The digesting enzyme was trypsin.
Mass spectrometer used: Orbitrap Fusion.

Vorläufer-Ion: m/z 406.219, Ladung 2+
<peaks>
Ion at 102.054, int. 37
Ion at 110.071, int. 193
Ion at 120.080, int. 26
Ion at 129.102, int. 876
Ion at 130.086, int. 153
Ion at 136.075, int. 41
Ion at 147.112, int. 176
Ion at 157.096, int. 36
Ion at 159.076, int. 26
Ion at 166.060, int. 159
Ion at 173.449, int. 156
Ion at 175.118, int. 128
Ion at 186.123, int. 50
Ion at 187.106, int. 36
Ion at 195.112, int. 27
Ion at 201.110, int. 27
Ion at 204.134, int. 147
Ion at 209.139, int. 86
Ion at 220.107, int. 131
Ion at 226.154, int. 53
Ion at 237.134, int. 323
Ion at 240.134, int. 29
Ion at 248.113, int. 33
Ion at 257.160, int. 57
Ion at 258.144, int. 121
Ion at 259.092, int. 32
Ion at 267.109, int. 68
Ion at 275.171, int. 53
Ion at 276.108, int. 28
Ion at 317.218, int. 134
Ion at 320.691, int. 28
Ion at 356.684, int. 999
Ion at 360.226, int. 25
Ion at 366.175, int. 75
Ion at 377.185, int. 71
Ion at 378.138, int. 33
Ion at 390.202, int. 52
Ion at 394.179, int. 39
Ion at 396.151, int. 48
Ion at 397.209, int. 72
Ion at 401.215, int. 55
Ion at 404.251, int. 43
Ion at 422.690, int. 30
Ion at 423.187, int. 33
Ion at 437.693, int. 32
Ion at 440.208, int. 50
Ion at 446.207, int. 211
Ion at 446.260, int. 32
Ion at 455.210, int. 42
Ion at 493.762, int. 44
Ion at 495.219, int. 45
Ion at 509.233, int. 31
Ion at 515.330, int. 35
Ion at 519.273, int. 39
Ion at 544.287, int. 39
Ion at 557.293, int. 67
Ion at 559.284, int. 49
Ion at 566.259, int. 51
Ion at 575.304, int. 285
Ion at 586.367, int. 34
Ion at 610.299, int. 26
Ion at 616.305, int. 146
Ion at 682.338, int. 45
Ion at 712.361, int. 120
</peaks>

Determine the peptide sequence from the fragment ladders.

The precursor's neutral mass is 810.423 Da, given m/z 406.219 and charge 2+.

y-ion series, C-terminus onward, starting at 19.018 (water plus a proton):
y1 147.112: +128.094 = K
y2 204.134: +57.022 = G
y3 317.218: +113.084 = L/I
y4 446.260: +129.042 = E
y5 575.304: +129.044 = E
y6 712.361: +137.057 = H
The whole peptide (MH+) lies 99.07 above the last y ion, matching V

Stepping through the b ions from the N-terminus, beginning from a proton (1.007):
b2 237.134: +236.127 = a mass that would fit H + V
b3 366.175: +129.041 = E
b4 495.219: +129.044 = E
Last b -> MH+ - H2O (whole peptide): 298.20 = an unresolved gap

Answer: the peptide is VHEELGK, with calculated mass 810.424 Da. The steps do not tell L from I, so the letters chosen there are not shown by the ladders.

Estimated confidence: 99%
Labelled peaks: y1+ (147.11); y2+ (204.13); y3+ (317.22); y4+ (446.26); y5+ (575.30); y6+ (712.36); y6++ (356.68); b2+ (237.13); b3+ (366.18); b4+ (495.22); b4++ (248.11); y1-H2O+ (129.10); y1-NH3+ (130.09); y2-H2O+ (186.12); y2-NH3+ (187.11); y5-H2O+ (557.29); a2+ (209.14); precursor-H2O++ (397.21); internal EE (259.09); internal HE (267.11); internal HEE-H2O (378.14); internal HEE (396.15); internal HEEL (509.23); Imm-E (102.05); Imm-H (110.07)